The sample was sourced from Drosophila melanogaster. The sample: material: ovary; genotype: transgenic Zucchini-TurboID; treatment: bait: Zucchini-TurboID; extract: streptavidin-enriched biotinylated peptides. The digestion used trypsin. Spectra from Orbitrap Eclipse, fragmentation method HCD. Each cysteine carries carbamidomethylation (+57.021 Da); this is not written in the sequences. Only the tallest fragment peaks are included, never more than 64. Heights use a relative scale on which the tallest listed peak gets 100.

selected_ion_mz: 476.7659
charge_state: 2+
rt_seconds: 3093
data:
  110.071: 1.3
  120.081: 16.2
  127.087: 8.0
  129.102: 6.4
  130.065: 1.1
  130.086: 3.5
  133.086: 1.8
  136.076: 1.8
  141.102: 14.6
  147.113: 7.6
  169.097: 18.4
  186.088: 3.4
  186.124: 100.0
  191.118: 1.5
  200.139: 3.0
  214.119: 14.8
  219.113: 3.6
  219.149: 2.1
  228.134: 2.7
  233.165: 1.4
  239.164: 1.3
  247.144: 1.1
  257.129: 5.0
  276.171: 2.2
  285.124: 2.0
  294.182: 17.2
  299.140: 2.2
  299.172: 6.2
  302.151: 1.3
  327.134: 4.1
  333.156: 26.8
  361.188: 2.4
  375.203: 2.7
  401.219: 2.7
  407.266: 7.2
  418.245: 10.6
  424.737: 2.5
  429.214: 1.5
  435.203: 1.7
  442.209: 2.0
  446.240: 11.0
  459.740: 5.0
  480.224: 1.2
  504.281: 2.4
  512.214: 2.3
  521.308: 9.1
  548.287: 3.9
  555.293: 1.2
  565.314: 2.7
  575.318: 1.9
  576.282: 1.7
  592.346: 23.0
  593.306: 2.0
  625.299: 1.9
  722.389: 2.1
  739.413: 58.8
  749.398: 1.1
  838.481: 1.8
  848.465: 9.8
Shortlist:
  NVFANLFK (confident, 99%)
Elemental formula: C46H69N11O11 | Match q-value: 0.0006 | Measured neutral mass: 951.517 Da
Annotation: a2 = 186.124; y6 = 739.413; FAN internal = 333.156; y5 = 592.346; y2 = 294.182; imm. F = 120.081; b2 = 214.119; FANL internal = 446.240; y4 = 521.308; y1 = 147.113; y3 = 407.266; y1-H2O = 129.102; ANL internal = 299.172; FA internal = 219.113; y1-NH3 = 130.086; AN internal = 186.088; NL-CO internal = 200.139; NLF internal = 375.203; NL internal = 228.134; y4-NH3 = 504.281; b3 = 361.188; y2-H2O = 276.171; VF-CO internal = 219.149; y6-NH3 = 722.389; y5-NH3 = 575.318; y7 = 838.481; FA-CO internal = 191.118; VF internal = 247.144